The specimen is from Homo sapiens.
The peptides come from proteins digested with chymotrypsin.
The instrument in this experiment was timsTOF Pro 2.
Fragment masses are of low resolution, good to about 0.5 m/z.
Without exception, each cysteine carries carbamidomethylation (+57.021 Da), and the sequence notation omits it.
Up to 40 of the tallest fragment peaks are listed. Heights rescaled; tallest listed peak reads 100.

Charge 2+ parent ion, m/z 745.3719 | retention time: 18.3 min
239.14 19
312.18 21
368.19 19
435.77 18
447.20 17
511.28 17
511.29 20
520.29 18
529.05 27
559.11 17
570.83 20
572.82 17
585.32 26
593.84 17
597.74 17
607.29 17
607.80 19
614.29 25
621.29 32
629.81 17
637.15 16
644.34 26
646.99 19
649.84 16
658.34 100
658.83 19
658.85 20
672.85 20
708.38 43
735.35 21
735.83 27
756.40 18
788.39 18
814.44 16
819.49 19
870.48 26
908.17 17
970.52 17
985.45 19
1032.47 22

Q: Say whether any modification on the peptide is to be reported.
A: No modification to report.

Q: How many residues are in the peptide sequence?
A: Its length is 14 residues.

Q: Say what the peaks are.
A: [(520.29, "y5"), (621.29, "y6"), (614.29, "b5"), (756.40, "b7"), (970.52, "b9"), (658.34, "b12²⁺")]

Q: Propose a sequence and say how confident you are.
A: {"INEKEAALTSEEVG": "firm"}

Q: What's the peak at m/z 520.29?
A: Peak at m/z 520.29, assigned y5: the last 5 residues (SEEVG), charge 1+.